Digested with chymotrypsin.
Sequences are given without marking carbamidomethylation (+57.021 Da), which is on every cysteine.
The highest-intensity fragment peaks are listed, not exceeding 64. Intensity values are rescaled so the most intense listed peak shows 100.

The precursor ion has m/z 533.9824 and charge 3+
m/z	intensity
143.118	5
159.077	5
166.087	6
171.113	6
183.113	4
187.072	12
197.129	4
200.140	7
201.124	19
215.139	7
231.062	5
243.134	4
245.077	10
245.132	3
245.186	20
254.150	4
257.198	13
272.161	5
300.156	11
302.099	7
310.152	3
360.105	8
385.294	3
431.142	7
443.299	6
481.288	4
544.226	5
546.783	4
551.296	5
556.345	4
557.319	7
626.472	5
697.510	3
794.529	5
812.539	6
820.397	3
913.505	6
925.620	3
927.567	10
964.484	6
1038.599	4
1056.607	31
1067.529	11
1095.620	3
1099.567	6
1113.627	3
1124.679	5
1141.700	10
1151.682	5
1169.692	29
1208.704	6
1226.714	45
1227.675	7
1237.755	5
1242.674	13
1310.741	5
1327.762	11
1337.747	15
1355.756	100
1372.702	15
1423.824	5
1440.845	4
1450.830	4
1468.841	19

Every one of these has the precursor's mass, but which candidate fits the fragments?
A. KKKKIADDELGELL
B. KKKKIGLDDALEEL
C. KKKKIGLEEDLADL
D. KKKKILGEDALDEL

A (KKKKIADDELGELL). Ion types: b and y; matched: 12 for A, 4 for B, 6 for C and 6 for D.

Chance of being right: 0.99
Assigned peaks: int. LG-CO at 143.118; int. AD-CO at 159.077; int. LG at 171.113; int. AD at 187.072; int. EL-CO at 215.139; int. DD at 231.062; int. EL at 243.134; int. DE at 245.077; y2 at 245.186; b2 at 257.198; int. IAD at 300.156; int. ADD at 302.099; int. DDE at 360.105; b3 at 385.294; int. ADDE at 431.142; b5 at 626.472; b6 at 697.510; b7-H2O at 794.529; b7 at 812.539; b8 at 927.567; b9-H2O at 1038.599; b9 at 1056.607; a10 at 1141.700; b10-H2O at 1151.682; b10 at 1169.692; b11-H2O at 1208.704; b11 at 1226.714; a12 at 1327.762; b12-H2O at 1337.747; b12 at 1355.756; a13 at 1440.845; b13-H2O at 1450.830; b13 at 1468.841